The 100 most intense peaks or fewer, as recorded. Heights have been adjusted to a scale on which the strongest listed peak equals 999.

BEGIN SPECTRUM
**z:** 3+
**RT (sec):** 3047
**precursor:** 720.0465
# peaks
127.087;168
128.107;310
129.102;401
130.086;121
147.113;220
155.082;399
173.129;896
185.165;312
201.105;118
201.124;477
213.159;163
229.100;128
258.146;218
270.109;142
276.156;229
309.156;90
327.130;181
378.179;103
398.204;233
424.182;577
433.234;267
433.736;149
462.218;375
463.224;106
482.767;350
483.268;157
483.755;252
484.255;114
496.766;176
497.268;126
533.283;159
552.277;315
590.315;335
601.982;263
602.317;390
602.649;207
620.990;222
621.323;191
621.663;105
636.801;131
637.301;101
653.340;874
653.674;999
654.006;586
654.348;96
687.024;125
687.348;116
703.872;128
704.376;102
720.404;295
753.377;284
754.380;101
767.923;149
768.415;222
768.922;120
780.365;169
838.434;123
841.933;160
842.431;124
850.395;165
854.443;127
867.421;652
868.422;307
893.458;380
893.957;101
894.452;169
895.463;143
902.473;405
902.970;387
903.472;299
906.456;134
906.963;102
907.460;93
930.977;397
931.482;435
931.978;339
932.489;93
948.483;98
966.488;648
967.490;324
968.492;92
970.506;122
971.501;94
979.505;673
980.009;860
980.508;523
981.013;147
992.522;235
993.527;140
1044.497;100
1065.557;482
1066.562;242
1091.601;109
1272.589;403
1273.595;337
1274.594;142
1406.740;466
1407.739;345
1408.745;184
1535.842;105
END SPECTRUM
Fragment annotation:
653.67  y18+++ iso1
173.13  a2+
653.34  y18+++
980.01  y18++ iso1
979.51  y18++
867.42  y7+
966.49  y8+
654.01  y18+++ iso2
424.18  int PGPGD
980.51  y18++ iso2
1065.56  y9+
201.12  b2+
1406.74  y12+
931.48  y17++ iso1
902.47  y16++
129.10  y1-H2O+
155.08  int PG
930.98  y17++
902.97  y16++ iso1
893.46  y16-H2O++
462.22  y4+
1407.74  y12+ iso1
931.98  y17++ iso2
590.32  y5+
967.49  y8+ iso1
552.28  int PGPGDK
185.17  int IV-CO
868.42  y7+ iso1
903.47  y16++ iso2
753.38  y6+
483.76  y8++
1066.56  y9+ iso1
398.20  int PGDK
276.16  y2+
620.99  y17+++
147.11  y1+
258.15  y2-H2O+
621.32  y17+++ iso1
1408.75  y12+ iso2
327.13  int GPGD
894.45  y16-H2O++ iso2
127.09  int PG-CO
850.40  y7-NH3+
213.16  int IV
533.28  y9++
767.92  y13++
981.01  y18++ iso3
270.11  int PGD
229.10  int PM
703.87  y12++
687.02  y19+++
970.51  y18-H2O++
130.09  y1-NH3+
201.11  int PM-CO
484.26  y8++ iso1
463.22  y4+ iso1
621.66  y17+++ iso2
704.38  y12++ iso1
754.38  y6+ iso1
893.96  y16-H2O++ iso1
948.48  y8-H2O+
968.49  y8+ iso2
309.16  int PGPG
Best hit: VTPGPGDKPMIVVNYKGEEK
Estimated probability: 99%
Competing matches: none found
Chemical formula: C96H156N24O30S
Theoretical neutral mass: 2157.1140 Da
Precursor mass error: +1.7 ppm
Backbone bonds with an ion: 14 of 19
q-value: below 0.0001
Protein's organism: Solanum lycopersicum
Measured neutral mass: 2157.118 Da
Order not fixed by the main ion series: P5-D7, P9-I11, G17-E18

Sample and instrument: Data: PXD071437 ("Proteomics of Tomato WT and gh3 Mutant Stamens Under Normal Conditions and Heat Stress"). Species: Solanum lycopersicum. Proteolytic enzyme: trypsin. Spectra were acquired on Q Exactive.